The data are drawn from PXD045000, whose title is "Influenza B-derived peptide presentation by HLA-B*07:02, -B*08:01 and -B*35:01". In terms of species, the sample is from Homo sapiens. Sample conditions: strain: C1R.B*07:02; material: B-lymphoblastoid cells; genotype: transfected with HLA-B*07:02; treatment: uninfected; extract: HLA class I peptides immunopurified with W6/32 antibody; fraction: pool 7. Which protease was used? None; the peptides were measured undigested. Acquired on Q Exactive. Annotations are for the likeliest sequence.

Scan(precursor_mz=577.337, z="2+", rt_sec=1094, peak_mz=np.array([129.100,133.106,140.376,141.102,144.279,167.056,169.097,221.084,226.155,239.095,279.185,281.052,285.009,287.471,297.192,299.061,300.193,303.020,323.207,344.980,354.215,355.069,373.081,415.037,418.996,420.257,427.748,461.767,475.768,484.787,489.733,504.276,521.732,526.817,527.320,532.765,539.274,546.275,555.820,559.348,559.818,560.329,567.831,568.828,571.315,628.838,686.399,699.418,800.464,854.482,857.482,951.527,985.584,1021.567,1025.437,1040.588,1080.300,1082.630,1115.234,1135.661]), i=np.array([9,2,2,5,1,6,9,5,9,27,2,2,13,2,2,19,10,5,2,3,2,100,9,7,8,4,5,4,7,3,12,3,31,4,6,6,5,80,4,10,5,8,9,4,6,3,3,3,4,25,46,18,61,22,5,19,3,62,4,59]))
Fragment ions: 300.19 [y3]; 571.32 [y5]; 699.42 [y6]; 800.46 [y7]; 857.48 [y8]; 985.58 [y9]; 1082.63 [y10]; 169.10 [b2]; 297.19 [b3]; 354.22 [b4]; 854.48 [b8]; 427.75 [b8^2+]; 951.53 [b9]; 484.79 [y9-17^2+]; 279.19 [b3-18]; 141.10 [a2]; 568.83 [precursor-17^2+]
Best candidate: APKGTKRDPAL
P(correct): 0.99
Modifications: none | Molecular formula: C50H88N16O15 | Calculated mass: 1152.6615 Da | Matched intensity: 33% | Bonds covered: 8 of 10 | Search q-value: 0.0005 | From protein: DNA topoisomerase 2-alpha (TOP2A, P11388) | Residues whose order the peaks leave open: R7-D8, A10-L11